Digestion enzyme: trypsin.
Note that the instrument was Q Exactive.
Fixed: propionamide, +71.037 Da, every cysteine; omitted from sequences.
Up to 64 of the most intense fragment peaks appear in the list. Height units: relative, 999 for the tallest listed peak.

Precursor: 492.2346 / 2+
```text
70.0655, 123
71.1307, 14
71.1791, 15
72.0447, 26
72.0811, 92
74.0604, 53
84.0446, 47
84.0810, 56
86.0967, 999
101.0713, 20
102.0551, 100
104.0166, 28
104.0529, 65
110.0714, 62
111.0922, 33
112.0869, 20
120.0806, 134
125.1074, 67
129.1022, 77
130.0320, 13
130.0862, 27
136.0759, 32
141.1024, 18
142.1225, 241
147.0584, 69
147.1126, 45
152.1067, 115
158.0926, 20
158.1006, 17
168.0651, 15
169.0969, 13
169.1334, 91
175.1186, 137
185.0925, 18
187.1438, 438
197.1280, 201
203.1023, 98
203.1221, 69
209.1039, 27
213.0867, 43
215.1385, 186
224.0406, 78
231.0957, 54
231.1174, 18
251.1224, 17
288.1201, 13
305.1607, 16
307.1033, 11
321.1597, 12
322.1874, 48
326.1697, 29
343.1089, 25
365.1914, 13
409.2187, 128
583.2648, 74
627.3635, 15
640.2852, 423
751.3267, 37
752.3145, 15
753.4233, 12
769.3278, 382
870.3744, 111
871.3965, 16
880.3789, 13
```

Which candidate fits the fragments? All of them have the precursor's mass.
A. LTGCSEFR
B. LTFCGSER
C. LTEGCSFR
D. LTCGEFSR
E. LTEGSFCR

LTEGCSFR, listed as C. A count of matched b and y ions gives 5 for A, 4 for B, 8 for C, 5 for D and 6 for E.

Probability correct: 0.99
Fragment matches: 74.0604 immonium T; 84.0446 immonium E-H2O; 86.0967 immonium L/I; 102.0551 immonium E; 112.0869 immonium R-NH3; 120.0806 immonium F; 158.0926 y1-NH3+; 175.1186 y1+; 187.1438 a2+; 197.1280 b2-H2O+; 203.1023 int. TE-CO; 213.0867 int. TE-H2O; 215.1385 b2+; 231.0957 int. TE; 288.1201 int. TEG; 305.1607 y2-NH3+; 322.1874 y2+; 326.1697 b3-H2O+; 409.2187 y3+; 583.2648 y4+; 640.2852 y5+; 769.3278 y6+; 870.3744 y7+